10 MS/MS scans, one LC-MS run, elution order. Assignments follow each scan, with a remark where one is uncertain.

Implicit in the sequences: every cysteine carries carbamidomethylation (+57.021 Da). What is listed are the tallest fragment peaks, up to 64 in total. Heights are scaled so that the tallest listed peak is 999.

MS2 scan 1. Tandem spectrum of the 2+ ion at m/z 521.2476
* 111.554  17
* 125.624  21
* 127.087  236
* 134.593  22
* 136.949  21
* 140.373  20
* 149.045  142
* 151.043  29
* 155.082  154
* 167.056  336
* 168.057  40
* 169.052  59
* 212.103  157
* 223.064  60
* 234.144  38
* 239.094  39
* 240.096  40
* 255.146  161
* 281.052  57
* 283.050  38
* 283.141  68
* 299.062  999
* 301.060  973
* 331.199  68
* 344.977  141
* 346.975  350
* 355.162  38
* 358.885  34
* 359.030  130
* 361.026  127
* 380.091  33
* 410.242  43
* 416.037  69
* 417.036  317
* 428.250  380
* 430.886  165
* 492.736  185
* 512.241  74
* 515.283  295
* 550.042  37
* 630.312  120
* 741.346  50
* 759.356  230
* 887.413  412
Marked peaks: 234.144: y2 +SK, 331.199: y3 +P, 428.250: y4 +P, 515.283: y5 +S, 630.312: y6 +D, 759.356: y7 +E, 887.413: y9 +GA, 492.736: y10^2 +P, 155.082: b2 +GP, 212.103: b3 +G, 283.141: b4 +A, 410.242: y4-H2O, 741.346: y7-H2O, 127.087: a2, 255.146: a4, 512.241: precursor-H2O^2, 355.162: int PGAE
Leading candidate: GPGAEDSPPSK (confidence 0.99)

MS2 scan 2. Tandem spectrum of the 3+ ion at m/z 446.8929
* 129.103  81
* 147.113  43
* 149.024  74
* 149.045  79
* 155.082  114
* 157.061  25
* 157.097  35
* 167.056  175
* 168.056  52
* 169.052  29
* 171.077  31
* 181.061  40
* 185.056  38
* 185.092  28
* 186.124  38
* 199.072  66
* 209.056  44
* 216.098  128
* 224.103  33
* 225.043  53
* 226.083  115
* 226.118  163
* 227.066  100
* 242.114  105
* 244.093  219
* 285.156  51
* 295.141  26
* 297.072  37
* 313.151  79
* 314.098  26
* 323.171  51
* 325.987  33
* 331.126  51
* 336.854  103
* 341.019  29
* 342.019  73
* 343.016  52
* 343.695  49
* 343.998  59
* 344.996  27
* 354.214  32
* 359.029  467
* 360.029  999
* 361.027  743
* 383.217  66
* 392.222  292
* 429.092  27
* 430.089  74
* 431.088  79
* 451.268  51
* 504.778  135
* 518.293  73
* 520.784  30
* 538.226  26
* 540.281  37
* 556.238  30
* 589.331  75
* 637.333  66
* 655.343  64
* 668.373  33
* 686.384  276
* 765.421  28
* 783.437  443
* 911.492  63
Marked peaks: 147.113: y1 +K, 518.293: y5, 589.331: y6 +A, 686.384: y7 +P, 343.695: y7^2, 783.437: y8 +P, 392.222: y8^2, 911.492: y10 +GA, 504.778: y11^2 +P, 336.854: y11^3, 244.093: b2 +NE, 331.126: b3 +S, 556.238: b6 +PGA, 129.103: y1-H2O, 668.373: y7-H2O, 765.421: y8-H2O, 383.217: y8-H2O^2, 226.083: b2-H2O, 227.066: b2-NH3, 314.098: b3-NH3, 538.226: b6-H2O, 216.098: a2, 224.103: int SPG-H2O, 226.118: int PGA, 242.114: int SPG, 313.151: int SPGA, 323.171: int PGAP, 354.214: int PAGK, 451.268: int PPAGK, 540.281: int PAGKAD
Leading candidate: NESPGAPPAGKADK (confidence 0.99)

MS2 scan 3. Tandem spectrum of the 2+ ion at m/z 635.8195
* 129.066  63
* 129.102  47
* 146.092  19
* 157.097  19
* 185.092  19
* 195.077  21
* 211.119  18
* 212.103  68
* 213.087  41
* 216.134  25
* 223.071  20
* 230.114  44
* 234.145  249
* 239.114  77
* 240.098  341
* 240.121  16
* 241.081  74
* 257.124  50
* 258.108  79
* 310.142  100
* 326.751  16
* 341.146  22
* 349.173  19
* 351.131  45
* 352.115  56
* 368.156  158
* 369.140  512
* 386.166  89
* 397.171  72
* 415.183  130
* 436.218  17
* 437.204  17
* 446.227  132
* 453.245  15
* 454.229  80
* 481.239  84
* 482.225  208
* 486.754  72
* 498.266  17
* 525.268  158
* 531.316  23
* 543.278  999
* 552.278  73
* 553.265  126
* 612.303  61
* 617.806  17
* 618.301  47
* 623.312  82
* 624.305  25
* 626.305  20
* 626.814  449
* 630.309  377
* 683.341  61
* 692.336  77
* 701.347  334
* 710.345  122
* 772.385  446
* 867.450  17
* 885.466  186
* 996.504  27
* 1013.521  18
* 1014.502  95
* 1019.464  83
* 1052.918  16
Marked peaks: 234.145: y2 +SK, 349.173: y3 +D, 446.227: y4 +P, 543.278: y5 +P, 630.309: y6 +S, 701.347: y7 +A, 772.385: y8 +A, 885.466: y9 +L, 1014.502: y10 +Q(deam), 257.124: b2 +QQ, 386.166: b3 +Q(deam), 129.102: y1-H2O, 216.134: y2-H2O, 525.268: y5-H2O, 612.303: y6-H2O, 683.341: y7-H2O, 867.450: y9-H2O, 996.504: y10-H2O, 239.114: b2-H2O, 240.098: b2-NH3, 368.156: b3-H2O, 369.140: b3-NH3, 481.239: b4-H2O, 482.225: b4-NH3, 552.278: b5-H2O, 553.265: b5-NH3, 623.312: b6-H2O, 624.305: b6-NH3, 710.345: b7-H2O, 626.814: precursor-H2O^2, 157.097: int SP-CO, 185.092: int SP, 212.103: int AAS-H2O, 213.087: int PD, 230.114: int AAS, 258.108: int QQ(deam), 310.142: int PPD, 397.171: int SPPD
Leading candidate: QQQ(deam)LAASPPDSK (confidence 0.55); or QQ(deam)QLAASPPDSK (confidence 0.40)
The site of the modification is ambiguous.

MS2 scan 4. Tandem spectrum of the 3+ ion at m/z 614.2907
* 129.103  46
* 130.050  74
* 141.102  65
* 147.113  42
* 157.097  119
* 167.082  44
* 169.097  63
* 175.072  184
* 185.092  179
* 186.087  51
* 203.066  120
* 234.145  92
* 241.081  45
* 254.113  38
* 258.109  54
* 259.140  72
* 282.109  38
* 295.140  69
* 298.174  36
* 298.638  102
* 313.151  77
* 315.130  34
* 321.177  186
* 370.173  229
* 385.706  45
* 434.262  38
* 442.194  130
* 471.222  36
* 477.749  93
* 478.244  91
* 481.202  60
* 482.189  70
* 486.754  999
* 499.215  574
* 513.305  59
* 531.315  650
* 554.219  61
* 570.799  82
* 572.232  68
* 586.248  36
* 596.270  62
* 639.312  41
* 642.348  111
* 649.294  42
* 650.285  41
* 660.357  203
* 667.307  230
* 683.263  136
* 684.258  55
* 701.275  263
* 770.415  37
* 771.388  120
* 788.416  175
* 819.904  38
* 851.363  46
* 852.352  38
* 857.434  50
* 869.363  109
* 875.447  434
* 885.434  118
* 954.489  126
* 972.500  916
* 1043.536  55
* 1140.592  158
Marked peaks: 147.113: y1 +K, 234.145: y2 +S, 321.177: y3 +S, 434.262: y4 +L, 531.315: y5 +P, 660.357: y6 +E, 788.416: y7 +Q, 875.447: y8 +S, 972.500: y9 +P, 486.754: y9^2, 1043.536: y10 +A, 1140.592: y11 +P, 570.799: y11^2, 819.904: y16^2, 203.066: b2 +DS, 572.232: b6, 701.275: b7 +E, 869.363: b9 +PA, 129.103: y1-H2O, 513.305: y5-H2O, 642.348: y6-H2O, 385.706: y7-H2O^2, 857.434: y8-H2O, 954.489: y9-H2O, 477.749: y9-H2O^2, 478.244: y9-NH3^2, 282.109: b3-H2O, 554.219: b6-H2O, 683.263: b7-H2O, 175.072: a2, 141.102: int PA-CO, 157.097: int SP-CO, 167.082: int SP-H2O, 169.097: int PA, 185.092: int SP, 186.087: int GQ, 258.109: int QE, 295.140: int PSQ-H2O, 298.174: int PLS, 313.151: int PSQ, 315.130: int GQE, 370.173: int PSGQ, 442.194: int PSQE, 499.215: int PSGQE, 596.270: int PSGQEP
Leading candidate: DSPSGQEPAPSQEPLSSK (confidence 0.99)

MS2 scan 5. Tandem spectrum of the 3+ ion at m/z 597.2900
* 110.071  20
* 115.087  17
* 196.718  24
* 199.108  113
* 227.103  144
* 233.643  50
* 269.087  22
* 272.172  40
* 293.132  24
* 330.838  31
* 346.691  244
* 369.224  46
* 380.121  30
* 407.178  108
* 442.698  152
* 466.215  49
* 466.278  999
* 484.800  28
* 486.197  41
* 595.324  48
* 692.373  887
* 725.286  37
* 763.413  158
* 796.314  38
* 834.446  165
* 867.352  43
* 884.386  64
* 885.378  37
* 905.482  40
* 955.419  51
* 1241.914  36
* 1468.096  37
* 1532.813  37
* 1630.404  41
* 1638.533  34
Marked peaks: 272.172: y2 +PR, 369.224: y3 +P, 466.278: y4 +P, 233.643: y4^2, 595.324: y5 +E, 692.373: y6 +P, 346.691: y6^2, 763.413: y7 +A, 834.446: y8 +A, 905.482: y9 +A, 486.197: b5, 884.386: b11, 955.419: b12 +A, 269.087: b3-H2O, 725.286: b9-NH3, 796.314: b10-NH3, 867.352: b11-NH3, 199.108: int PE-CO, 227.103: int PE
Leading candidate: GDNQAGGAAAAAAAPEPPPR as its M+1 isotope (confidence 0.90)

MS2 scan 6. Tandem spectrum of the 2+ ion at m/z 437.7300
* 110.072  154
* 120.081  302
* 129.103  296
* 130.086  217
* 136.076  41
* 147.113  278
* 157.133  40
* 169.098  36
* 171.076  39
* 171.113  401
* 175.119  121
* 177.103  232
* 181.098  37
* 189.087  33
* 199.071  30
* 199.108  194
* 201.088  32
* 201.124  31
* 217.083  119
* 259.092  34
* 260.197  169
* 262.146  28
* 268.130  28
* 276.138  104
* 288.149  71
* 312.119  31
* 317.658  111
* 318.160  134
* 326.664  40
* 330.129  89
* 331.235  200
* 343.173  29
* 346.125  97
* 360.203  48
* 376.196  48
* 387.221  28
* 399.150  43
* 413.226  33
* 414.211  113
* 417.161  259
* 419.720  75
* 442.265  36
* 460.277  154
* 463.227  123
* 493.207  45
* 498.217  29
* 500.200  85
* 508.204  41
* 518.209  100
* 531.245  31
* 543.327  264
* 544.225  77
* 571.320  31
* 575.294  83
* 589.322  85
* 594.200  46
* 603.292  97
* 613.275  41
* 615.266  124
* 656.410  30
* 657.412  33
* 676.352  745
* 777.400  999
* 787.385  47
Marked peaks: 147.113: y1 +K, 260.197: y2 +L, 331.235: y3 +A, 460.277: y4 +E, 589.322: y5 +E, 676.352: y6 +S, 777.400: y7 +T, 199.108: b2 +PT, 544.225: b5 +SEE, 615.266: b6 +A, 129.103: y1-H2O, 130.086: y1-NH3, 442.265: y4-H2O, 181.098: b2-H2O, 268.130: b3-H2O, 171.113: a2, 171.076: int TS-H2O, 189.087: int TS, 199.071: int SE-H2O, 201.088: int EA, 217.083: int SE, 259.092: int EE, 312.119: int EEA-H2O, 330.129: int EEA, 346.125: int SEE, 417.161: int SEEA
Leading candidate: PTSEEALK (confidence 0.99)

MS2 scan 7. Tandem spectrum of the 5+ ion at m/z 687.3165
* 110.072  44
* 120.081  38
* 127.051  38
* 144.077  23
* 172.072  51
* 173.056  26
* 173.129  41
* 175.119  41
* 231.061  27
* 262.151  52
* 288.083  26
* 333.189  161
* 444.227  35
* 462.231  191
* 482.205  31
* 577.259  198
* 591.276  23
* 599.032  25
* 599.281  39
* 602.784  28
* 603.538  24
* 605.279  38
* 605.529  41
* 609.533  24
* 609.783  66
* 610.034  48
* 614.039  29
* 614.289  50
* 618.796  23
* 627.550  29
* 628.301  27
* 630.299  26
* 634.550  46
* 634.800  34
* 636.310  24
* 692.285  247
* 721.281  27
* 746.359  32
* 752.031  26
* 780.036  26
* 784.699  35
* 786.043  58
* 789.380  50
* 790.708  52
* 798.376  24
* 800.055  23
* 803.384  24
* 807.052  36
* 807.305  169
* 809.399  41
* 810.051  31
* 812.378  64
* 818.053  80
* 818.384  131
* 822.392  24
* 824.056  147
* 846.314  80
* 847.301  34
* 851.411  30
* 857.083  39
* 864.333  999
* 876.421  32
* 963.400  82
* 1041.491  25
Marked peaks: 175.119: y1 +R, 262.151: y2 +S, 333.189: y3 +A, 462.231: y4 +E, 577.259: y5 +D, 692.285: y6 +D, 807.305: y7 +D, 864.333: y8 +G, 963.400: y9 +V, 482.205: y9^2, 172.072: b2 +NG, 721.281: b7, 591.276: b11^2, 812.378: b15^2, 752.031: b21^3, 824.056: b23^3 +DT, 857.083: b24^3 +V, 847.301: y8-NH3, 144.077: a2, 173.056: int GD, 231.061: int DD, 288.083: int GDD, 110.072: Imm-H, 120.081: Imm-F
Leading candidate: NGGSMHHLSLFFTGHRKMSGADTVGDDDEASR (confidence 0.90)

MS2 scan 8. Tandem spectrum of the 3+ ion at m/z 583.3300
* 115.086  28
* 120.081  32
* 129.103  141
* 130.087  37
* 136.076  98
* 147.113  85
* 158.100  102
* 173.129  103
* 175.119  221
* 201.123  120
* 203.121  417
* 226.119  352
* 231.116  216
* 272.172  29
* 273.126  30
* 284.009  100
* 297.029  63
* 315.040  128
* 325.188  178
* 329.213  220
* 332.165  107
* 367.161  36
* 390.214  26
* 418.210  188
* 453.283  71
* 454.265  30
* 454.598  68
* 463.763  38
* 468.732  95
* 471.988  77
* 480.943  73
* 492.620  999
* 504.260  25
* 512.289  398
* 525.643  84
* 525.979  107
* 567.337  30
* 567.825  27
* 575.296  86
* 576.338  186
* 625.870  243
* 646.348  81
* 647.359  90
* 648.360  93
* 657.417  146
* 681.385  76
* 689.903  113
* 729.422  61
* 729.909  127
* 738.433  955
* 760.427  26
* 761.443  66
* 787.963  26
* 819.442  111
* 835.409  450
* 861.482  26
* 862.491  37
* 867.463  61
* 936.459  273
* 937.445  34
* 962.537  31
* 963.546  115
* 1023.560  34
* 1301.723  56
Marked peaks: 175.119: y1 +R, 657.417: y6, 329.213: y6^2, 463.763: y9^2 +GPD, 1023.560: y10 +P, 512.289: y10^2, 576.338: y11^2 +K, 625.870: y12^2 +V, 689.903: y13^2 +Q, 738.433: y14^2 +P, 492.620: y14^3, 787.963: y15^2 +V, 525.643: y15^3, 273.126: b2 +(ac)-MV, 567.337: y11-H2O^2, 567.825: y11-NH3^2, 681.385: y13-NH3^2, 729.422: y14-H2O^2, 729.909: y14-NH3^2, 325.188: int VPQ, 367.161: int PGPD, 453.283: int PQVK, 525.979: y15^3+i
Leading candidate: (ac)-MVPQVKPGPDGGVLRR (confidence 0.99)

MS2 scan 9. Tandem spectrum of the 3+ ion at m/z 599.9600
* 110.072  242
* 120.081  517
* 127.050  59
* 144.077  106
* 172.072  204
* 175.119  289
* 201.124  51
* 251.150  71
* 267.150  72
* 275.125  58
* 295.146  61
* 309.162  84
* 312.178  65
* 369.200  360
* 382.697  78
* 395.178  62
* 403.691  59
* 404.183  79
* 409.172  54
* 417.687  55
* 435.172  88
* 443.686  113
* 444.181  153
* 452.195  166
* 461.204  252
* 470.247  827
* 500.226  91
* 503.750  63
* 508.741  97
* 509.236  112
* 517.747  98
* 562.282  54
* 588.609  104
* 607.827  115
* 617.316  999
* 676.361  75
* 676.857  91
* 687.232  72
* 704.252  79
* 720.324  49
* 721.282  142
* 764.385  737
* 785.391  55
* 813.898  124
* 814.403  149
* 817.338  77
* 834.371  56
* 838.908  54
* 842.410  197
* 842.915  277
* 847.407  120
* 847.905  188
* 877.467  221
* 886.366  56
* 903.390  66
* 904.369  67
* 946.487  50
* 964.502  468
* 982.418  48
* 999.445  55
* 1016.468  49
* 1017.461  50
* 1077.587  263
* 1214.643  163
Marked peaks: 175.119: y1 +R, 312.178: y2 +H, 369.200: y3 +G, 470.247: y4 +T, 617.316: y5 +F, 309.162: y5^2, 764.385: y6 +F, 382.697: y6^2, 877.467: y7 +L, 964.502: y8 +S, 1077.587: y9 +L, 1214.643: y10 +H, 607.827: y10^2, 676.361: y11^2 +H, 785.391: y13^2 +SM, 813.898: y14^2 +G, 842.410: y15^2 +G, 172.072: b2 +NG, 721.282: b7, 834.371: b8 +L, 417.687: b8^2, 461.204: b9^2 +S, 517.747: b10^2 +L, 946.487: y8-H2O, 704.252: b7-NH3, 817.338: b8-NH3, 409.172: b8-NH3^2, 903.390: b9-H2O, 904.369: b9-NH3, 452.195: b9-H2O^2, 1016.468: b10-H2O, 1017.461: b10-NH3, 508.741: b10-H2O^2, 509.236: b10-NH3^2, 144.077: a2, 201.124: int LS, 251.150: int HL, 267.150: int FF-CO, 275.125: int HH, 295.146: int FF, 110.072: Imm-H, 120.081: Imm-F, 676.857: y11^2+i, 814.403: y14^2+i, 842.915: y15^2+i
Leading candidate: NGGSMHHLSLFFTGHR (confidence 0.99)

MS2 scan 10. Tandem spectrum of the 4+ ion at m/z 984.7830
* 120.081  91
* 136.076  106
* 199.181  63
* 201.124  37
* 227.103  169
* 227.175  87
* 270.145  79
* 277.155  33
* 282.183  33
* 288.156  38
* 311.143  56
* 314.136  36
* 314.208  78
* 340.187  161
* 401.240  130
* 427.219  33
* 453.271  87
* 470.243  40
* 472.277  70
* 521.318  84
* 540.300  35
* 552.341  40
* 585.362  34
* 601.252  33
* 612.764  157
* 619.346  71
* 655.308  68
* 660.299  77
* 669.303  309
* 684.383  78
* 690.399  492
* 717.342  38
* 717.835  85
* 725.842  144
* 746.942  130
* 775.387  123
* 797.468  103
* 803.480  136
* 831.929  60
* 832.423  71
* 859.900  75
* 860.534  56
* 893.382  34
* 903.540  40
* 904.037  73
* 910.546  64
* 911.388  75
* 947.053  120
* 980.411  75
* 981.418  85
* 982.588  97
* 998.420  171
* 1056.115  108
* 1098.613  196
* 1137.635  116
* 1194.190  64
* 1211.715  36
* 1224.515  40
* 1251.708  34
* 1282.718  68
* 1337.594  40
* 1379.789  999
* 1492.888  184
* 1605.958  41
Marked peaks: 521.318: y4, 684.383: y5 +Y, 797.468: y6 +I, 910.546: y7 +I, 1098.613: y9 +GM, 1211.715: y10 +I, 1282.718: y11 +A, 1379.789: y12 +P, 690.399: y12^2, 1492.888: y13 +I, 746.942: y13^2, 1605.958: y14 +I, 803.480: y14^2, 903.540: y16^2 +SL, 947.053: y17^2 +S, 982.588: y18^2 +A, 1056.115: y19^2 +F, 1137.635: y20^2 +Y, 1194.190: y21^2 +L, 601.252: b5, 911.388: b7 +YF, 998.420: b8 +S, 1224.515: b10 +PE, 612.764: b10^2, 1337.594: b11 +L, 669.303: b11^2, 725.842: b12^2 +L, 775.387: b13^2 +V, 831.929: b14^2 +L, 893.382: b7-H2O, 980.411: b8-H2O, 660.299: b11-H2O^2, 717.342: b12-NH3^2, 199.181: int LL-CO, 201.124: int SL, 227.103: int PE, 227.175: int LL, 270.145: int SSL-H2O, 277.155: int LY, 282.183: int IPA, 288.156: int SSL, 314.136: int SPE, 314.208: int SLI, 340.187: int PEL, 401.240: int SSLI, 427.219: int SPEL, 453.271: int PELL, 470.243: int PAIGM, 552.341: int PELLV, 120.081: Imm-F, 136.076: Imm-Y, 832.423: b14^2+i, 904.037: y16^2+i, 981.418: b8-H2O+i
Leading candidate: ENNKDYFSPELLVLYFASSLIIPAIGMIIYFARK (confidence 0.99)

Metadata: Sampled organism(s): Homo sapiens. Enzyme used for proteolysis: trypsin. For these spectra the fragmentation method was HCD.